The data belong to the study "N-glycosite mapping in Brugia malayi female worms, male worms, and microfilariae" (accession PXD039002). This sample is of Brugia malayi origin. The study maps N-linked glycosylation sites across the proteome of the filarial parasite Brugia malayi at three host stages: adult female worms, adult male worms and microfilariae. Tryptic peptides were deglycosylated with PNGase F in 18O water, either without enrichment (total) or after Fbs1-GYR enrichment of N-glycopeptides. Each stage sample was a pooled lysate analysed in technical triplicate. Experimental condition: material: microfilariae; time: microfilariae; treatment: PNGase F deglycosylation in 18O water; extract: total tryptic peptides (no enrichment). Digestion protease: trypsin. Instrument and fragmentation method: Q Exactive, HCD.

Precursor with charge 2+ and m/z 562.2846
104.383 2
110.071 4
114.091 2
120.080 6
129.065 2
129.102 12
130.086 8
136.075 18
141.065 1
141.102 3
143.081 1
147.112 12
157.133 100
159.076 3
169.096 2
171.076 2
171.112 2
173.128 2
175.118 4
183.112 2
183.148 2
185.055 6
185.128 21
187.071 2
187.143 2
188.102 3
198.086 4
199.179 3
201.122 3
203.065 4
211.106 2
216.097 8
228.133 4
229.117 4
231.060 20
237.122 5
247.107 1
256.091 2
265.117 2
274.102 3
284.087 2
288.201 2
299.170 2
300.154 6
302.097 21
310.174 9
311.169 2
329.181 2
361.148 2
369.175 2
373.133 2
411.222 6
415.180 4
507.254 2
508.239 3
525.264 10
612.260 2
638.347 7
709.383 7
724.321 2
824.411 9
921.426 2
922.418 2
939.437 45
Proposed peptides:
1) AIDDAINTYK	99%
PTMs: none | Formula: C49H78N12O18 | Calculated mass: 1122.5557 Da | Precursor mass error: -0.9 ppm | Bond coverage: 8 of 9 | Protein's organism: Brugia malayi | Measured neutral mass: 1122.555 Da | Residues whose order the peaks leave open: A1-I2
Peaks accounted for:
104.383 2 ?
110.071 4 ?
114.091 2 ?
120.080 6 ?
129.065 2 ?
129.102 12 y1-H2O
130.086 8 y1-NH3
136.075 18 immonium Y
141.065 1 ?
141.102 3 ?
143.081 1 ?
147.112 12 y1
157.133 100 a2
159.076 3 internal-DA-CO
169.096 2 ?
171.076 2 ?
171.112 2 ?
173.128 2 ?
175.118 4 ?
183.112 2 ?
183.148 2 ?
185.055 6 ?
185.128 21 b2
187.071 2 internal-DA
187.143 2 ?
188.102 3 internal-NT-CO
198.086 4 internal-NT-H2O
199.179 3 ?
201.122 3 internal-ID-CO
203.065 4 internal-DD-CO
211.106 2 ?
216.097 8 internal-NT
228.133 4 internal-IN
229.117 4 internal-ID
231.060 20 internal-DD
237.122 5 internal-TY-CO
247.107 1 internal-TY-H2O
256.091 2 ?
265.117 2 internal-TY
274.102 3 ?
284.087 2 ?
288.201 2 ?
299.170 2 internal-AIN
300.154 6 b3
302.097 21 internal-DDA
310.174 9 y2
311.169 2 internal-INT-H2O
329.181 2 internal-INT
361.148 2 ?
369.175 2 ?
373.133 2 ?
411.222 6 y3
415.180 4 b4
507.254 2 y4-H2O
508.239 3 y4-NH3
525.264 10 y4
612.260 2 ?
638.347 7 y5
709.383 7 y6
724.321 2 ?
824.411 9 y7
921.426 2 y8-H2O
922.418 2 y8-NH3
939.437 45 y8